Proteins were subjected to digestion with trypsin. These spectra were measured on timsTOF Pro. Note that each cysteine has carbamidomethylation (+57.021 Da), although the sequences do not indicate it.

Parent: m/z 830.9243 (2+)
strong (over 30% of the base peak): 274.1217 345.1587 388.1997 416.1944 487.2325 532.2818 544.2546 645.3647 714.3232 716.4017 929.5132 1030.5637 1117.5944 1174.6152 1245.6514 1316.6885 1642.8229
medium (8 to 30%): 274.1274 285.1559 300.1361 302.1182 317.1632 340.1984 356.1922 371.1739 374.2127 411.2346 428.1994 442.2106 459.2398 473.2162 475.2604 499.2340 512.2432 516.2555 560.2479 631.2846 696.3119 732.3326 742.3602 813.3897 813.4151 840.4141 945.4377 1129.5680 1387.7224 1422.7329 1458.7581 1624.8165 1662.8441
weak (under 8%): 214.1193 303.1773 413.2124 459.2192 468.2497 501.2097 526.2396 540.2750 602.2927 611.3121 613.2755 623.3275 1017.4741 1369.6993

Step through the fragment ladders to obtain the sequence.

Precursor neutral mass is 1659.834 Da (m/z 830.9243, charge state 2+).

y ladder, starting at 19.018 for water plus a proton, read from the C-terminus:
y2 303.1773: +284.1595 = a gap that could be Q + R
y3 374.2127: +71.0354 = A
y4 475.2604: +101.0477 = T
y5 532.2818: +57.0214 = G
y6 645.3647: +113.0829 = L/I
y7 716.4017: +71.0370 = A
y9 929.5132: +213.1115 = a gap that could be G + R, or N + V
y10 1030.5637: +101.0505 = T
y11 1117.5944: +87.0307 = S
y12 1174.6152: +57.0208 = G
y13 1245.6514: +71.0362 = A
y14 1316.6885: +71.0371 = A
y15 1387.7224: +71.0339 = A
y16 1458.7581: +71.0357 = A
From the final y ion to the full peptide (MH+): 202.08 = a gap that could be A + M, or T + T

Series: b; read from: N-terminus; start: a proton (1.007):
b(n) 274.1217: +273.1144 = a gap that could be C(+57.02) + L/I, or S + W
b(n) 345.1587: +71.0370 = A
b(n) 416.1944: +71.0357 = A
b(n) 487.2325: +71.0381 = A
b(n) 544.2546: +57.0221 = G
b(n) 631.2846: +87.0300 = S
b(n) 732.3326: +101.0480 = T
b(n) 945.4377: +213.1051 = a gap that could be G + R, or N + V
b(n) 1129.5680: +184.1303 = a gap that could be A + L/I

The steps fix {202.08}AAAAGST{213.1051}ALGTA{284.1595}, where a mass stands for residues that they leave open. L is written for L/I.

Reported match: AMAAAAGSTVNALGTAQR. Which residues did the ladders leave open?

202.08: AM, 202.078 by calculation
213.1051: VN, 213.111 by calculation
284.1595: QR, 284.160 by calculation
Its calculated mass is 1659.836 Da, and the precursor gives 1659.834.

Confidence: confident, 99%
Assignments:
214.1193,int VN
274.1217,b3+
285.1559,int VNA
303.1773,y2+
317.1632,a4+
345.1587,b4+
356.1922,int NALG
374.2127,y3+
388.1997,a5+
416.1944,b5+
459.2398,a6+
475.2604,y4+
487.2325,b6+
516.2555,a7+
526.2396,b7-H2O+
532.2818,y5+
544.2546,b7+
613.2755,b8-H2O+
623.3275,y13++
631.2846,b8+
645.3647,y6+
714.3232,b9-H2O+
716.4017,y7+
732.3326,b9+
813.3897,b10-H2O+
813.4151,y8-NH3+
929.5132,y9+
945.4377,b11+
1030.5637,y10+
1117.5944,y11+
1129.5680,b13+
1174.6152,y12+
1245.6514,y13+
1316.6885,y14+
1369.6993,y15-H2O+
1387.7224,y15+
1458.7581,y16+